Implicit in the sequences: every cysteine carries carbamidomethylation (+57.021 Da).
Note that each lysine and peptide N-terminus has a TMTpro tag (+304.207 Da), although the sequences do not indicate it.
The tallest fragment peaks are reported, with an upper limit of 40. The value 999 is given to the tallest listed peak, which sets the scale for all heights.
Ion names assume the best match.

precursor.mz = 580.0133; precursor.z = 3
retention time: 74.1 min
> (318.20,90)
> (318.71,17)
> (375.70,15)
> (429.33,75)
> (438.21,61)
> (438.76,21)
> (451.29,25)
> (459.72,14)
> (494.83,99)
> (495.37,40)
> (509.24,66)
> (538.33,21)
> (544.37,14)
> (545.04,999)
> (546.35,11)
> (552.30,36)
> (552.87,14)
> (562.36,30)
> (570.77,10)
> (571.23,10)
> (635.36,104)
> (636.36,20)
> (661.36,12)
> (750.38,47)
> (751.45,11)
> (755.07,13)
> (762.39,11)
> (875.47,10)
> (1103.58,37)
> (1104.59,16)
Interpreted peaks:
mz,ion
451.29,y1
538.33,y2
635.36,y3
318.20,y3^2
750.38,y4
562.36,b3
661.36,b4
762.39,b5
875.47,b6
438.21,b6^2
494.83,b7^2
1103.58,b8
552.30,b8^2
429.33,b6-H2O^2
636.36,y3 M+1
751.45,y4 M+1
1104.59,b8 M+1
Proposed peptides:
* ADAVTILDPSK, 99%
Precursor mass error: +0.6 ppm; Matched intensity: 36%; Bonds covered: 8 of 10; Residues the ladder does not order: A1-A3

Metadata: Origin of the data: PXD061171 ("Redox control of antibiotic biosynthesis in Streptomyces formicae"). Species sampled: Streptomyces formicae. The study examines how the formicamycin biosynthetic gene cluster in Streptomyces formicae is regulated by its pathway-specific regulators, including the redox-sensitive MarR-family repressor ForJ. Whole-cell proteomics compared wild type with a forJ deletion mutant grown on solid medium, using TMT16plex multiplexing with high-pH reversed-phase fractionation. Conditions of this sample: material: whole-cell biomass; medium: SFM agar; time: 5 days growth. Protease used: trypsin. Acquired on Orbitrap Eclipse with CID. Fragments were measured at unit resolution, so match them within 0.5 m/z.